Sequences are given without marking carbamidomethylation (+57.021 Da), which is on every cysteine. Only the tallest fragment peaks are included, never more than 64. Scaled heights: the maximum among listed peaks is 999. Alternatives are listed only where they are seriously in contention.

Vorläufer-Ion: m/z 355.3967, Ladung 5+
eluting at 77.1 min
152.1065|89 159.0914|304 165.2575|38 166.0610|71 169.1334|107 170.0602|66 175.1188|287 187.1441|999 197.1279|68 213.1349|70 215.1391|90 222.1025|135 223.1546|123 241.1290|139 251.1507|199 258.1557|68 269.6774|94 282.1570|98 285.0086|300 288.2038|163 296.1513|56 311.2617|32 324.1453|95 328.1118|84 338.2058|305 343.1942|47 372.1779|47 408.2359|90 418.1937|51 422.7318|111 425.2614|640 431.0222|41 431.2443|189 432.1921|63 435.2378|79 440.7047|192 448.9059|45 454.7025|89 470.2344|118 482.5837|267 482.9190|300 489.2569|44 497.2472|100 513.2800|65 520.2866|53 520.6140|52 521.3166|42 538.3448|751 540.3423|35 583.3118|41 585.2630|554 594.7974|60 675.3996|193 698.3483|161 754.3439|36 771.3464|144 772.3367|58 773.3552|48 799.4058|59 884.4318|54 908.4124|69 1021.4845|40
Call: LTITRPDDWHLHLR
Certainty: near certain
Molecular formula: C80H125N25O21 | Precursor mass error: -0.6 ppm | Intensity explained: 64% | Bonds covered: 10 of 13 | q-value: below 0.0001 | Measured neutral mass: 1771.947 Da
Labelled peaks: a2 187.14; y4 538.34; y3 425.26; y5^2 338.21; immonium W 159.09; y11^3 13C 482.92; y1 175.12; y11^3 482.58; int. HL 251.15; y5 675.40; y6^2 431.24; y2 288.20; int. HL-CO 223.15; int. TRPD 470.23; y6-NH3^2 422.73; int. WH 324.15; y4^2 269.68; b2 215.14; y3-NH3 408.24; int. PDD 328.11; y3^2 213.13; int. TR 258.16; b2-H2O 197.13; y9^2 594.80; int. WH-CO 296.15; y12^3 520.29; y10^3 448.91; y4-NH3 521.32

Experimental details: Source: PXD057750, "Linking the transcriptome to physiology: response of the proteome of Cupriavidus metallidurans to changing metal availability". The sample was sourced from Cupriavidus metallidurans CH34. Sample conditions: medium: Tris-buffered mineral salt medium with sodium gluconate. The enzyme used for digestion was trypsin. Instrument: Orbitrap Exploris 480; fragmentation: HCD.